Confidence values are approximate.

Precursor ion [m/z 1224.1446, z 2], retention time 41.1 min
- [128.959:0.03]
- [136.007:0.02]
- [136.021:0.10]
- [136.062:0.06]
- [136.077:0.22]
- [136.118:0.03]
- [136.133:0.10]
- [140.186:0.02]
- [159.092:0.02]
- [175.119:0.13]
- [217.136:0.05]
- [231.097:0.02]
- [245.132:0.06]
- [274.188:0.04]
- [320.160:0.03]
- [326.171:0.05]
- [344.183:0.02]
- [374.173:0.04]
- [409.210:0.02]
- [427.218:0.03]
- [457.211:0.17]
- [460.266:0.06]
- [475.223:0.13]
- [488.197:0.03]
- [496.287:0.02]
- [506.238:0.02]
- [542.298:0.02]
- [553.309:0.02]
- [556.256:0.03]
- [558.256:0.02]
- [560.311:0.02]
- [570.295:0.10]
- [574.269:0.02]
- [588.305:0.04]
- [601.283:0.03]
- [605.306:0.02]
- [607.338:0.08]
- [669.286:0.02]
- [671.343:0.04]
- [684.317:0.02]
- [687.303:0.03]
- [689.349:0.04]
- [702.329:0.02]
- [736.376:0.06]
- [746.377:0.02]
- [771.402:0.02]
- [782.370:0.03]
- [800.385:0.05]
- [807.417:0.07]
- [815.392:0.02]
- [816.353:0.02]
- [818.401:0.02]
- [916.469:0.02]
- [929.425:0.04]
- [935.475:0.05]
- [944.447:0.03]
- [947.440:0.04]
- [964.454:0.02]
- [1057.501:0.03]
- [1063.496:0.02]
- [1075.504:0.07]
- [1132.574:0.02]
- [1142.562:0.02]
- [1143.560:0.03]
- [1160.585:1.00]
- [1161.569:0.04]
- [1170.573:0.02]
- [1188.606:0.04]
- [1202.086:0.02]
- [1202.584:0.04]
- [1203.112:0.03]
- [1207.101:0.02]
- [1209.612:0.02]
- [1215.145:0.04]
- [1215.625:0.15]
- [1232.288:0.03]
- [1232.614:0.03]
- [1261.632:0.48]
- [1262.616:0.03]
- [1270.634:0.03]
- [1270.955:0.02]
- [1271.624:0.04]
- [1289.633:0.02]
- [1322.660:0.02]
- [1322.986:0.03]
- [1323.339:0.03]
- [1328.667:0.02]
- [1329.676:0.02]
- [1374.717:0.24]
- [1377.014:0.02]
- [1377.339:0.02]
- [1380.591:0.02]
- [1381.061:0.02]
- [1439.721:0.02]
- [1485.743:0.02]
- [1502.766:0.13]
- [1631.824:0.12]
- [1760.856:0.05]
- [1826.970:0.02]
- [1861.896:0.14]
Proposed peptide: GYVWVNGINVGRYWNVGPQLR (0.90)
Elemental formula: C114H167N33O28 | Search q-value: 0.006 | Protein: Beta-galactosidase (Amuc_0771, B2UQ71) | Location: 573-593 | Taxon: Akkermansia muciniphila
Peak assignments: Imm-Y 136.077, Imm-W 159.092, y1 175.119, b3 320.160, y4-NH3 496.287, b4 506.238, y5-NH3 553.309, b5 605.306, b6-NH3 702.329, y13-NH3++ 771.402, y9 1132.574, b11-NH3 1142.562, b11-NH3 isotope 1143.560, precursor-H2O++ 1215.145, precursor-NH3++ 1215.625, y11-NH3 1328.667, y11-NH3 isotope 1329.676, b15-H2O 1760.856
Probably mixed in: MIETITEEQLTPQQAEFWVR (2+, m/z 1225.11): b2 245.132, y2 274.188, b3 374.173, y3 460.266, b4 475.223, b5 588.305, b6 689.349, y5 736.376, y6 807.417, y7 935.475, b8 947.440, y9 1160.585, y10 1261.632, b11 1289.633, y11 1374.717, y12 1502.766, y15 1861.896

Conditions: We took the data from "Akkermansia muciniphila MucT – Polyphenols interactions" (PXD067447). Derived from Akkermansia muciniphila ATCC BAA-835. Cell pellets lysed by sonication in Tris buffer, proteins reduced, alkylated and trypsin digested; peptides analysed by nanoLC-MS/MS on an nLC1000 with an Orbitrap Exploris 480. Enzyme used for proteolysis: trypsin. MS2 spectra: HCD, acquired on Orbitrap Exploris 480.